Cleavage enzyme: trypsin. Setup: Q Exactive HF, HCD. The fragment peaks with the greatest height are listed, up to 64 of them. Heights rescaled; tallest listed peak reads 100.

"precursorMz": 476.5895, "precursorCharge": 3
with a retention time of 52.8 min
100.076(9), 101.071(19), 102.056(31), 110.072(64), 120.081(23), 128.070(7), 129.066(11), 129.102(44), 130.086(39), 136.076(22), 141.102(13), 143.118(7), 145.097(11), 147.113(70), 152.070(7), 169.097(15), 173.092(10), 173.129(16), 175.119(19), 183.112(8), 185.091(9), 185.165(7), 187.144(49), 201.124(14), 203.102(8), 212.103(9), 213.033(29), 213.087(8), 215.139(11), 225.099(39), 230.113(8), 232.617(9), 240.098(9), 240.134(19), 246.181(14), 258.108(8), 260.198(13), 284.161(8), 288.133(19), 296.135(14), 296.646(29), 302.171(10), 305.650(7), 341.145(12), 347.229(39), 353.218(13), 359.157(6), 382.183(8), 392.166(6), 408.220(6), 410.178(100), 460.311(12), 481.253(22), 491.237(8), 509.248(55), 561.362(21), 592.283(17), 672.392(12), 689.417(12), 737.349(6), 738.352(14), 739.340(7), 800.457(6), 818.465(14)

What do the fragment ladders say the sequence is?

The precursor sits at m/z 476.5895 with charge 3+, so the neutral mass is 1426.747 Da.

Series: y; read from: C-terminus; start: water plus a proton (19.018):
y1 147.113: +128.095 = K
y2 260.198: +113.085 = L/I
y3 347.229: +87.031 = S
y4 460.311: +113.082 = L/I
y5 561.362: +101.051 = T
y6 689.417: +128.055 = Q
y7 818.465: +129.048 = E
How far from the last y ion to MH+? 609.29 = an unread stretch

b ladder, read from the N-terminal end, beginning with a proton (1.007):
b2 225.099: +224.092 = a mass that would fit H + S
b3 296.135: +71.036 = A
b4 410.178: +114.043 = N
b5 509.248: +99.070 = V
b7 739.340: +230.092 = a mass that would fit E + T, or M + V

Given the precursor mass, the b ion at 509.248 and the y ion at 818.465 break bonds that are 101.05 apart: T

The steps fix [gap 224.092]ANVTEQTLSLK, where a mass stands for residues that they leave open. I and L are not distinguished.

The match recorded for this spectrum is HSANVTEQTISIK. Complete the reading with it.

Gap 224.092 -> HS (224.091)
Calculated mass 1426.742 Da; observed 1426.747 Da.

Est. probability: 0.99
Peak assignments:
101.071,Imm-Q
102.056,Imm-E
110.072,Imm-H
129.102,y1-18
130.086,y1-17
147.113,y1
173.129,internal VT-28
183.112,internal VT-18
187.144,internal TI-28
201.124,internal VT
212.103,internal QT-18
215.139,internal TI
225.099,b2
230.113,internal QT
240.098,internal EQ-18
258.108,internal EQ
260.198,y2
284.161,internal TIS-18
296.135,b3
296.646,b6-18^2
302.171,internal TIS
305.650,b6^2
341.145,internal TEQ-18
347.229,y3
359.157,internal TEQ
382.183,a4
392.166,b4-18
410.178,b4
460.311,y4
481.253,a5
491.237,b5-18
509.248,b5
561.362,y5
592.283,b6-18
672.392,y6-17
689.417,y6
739.340,b7
800.457,y7-18
818.465,y7